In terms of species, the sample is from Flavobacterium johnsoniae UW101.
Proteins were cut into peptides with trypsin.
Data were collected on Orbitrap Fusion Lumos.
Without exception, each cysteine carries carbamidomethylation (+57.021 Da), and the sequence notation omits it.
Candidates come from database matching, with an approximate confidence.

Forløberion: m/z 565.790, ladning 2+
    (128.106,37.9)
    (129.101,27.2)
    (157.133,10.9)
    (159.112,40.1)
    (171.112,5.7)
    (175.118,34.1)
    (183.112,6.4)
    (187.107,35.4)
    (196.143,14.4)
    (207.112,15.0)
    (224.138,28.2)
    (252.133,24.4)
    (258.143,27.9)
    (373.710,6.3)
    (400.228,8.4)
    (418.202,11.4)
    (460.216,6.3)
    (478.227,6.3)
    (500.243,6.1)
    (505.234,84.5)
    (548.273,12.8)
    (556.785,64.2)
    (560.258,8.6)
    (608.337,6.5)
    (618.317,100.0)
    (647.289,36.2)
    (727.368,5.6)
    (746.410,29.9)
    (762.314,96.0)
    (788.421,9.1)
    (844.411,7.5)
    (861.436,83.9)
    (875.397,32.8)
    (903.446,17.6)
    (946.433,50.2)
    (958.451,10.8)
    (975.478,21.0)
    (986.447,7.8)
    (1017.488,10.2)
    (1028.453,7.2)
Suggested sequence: (+42.01)-INDKLSQDR, fairly high, 90%
Elemental formula: C46H79N15O18; Theoretical neutral mass: 1129.5728 Da; Bond coverage: 7 of 8; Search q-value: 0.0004; From protein: OmpA/MotB domain protein (Fjoh_0697, A5FM39); Position in protein: 422-430; Neutral mass: 1129.565 Da; Residues the ladder does not order: Q7-D8
Peak assignments:
175.118 → y1
418.202 → y3
505.234 → y4
618.317 → y5
746.410 → y6
373.710 → y6++
861.436 → y7
975.478 → y8
844.411 → y7-NH3
958.451 → y8-NH3
252.133 → b2-H2O
608.337 → b5-H2O
128.106 → a1
556.785 → precursor-H2O++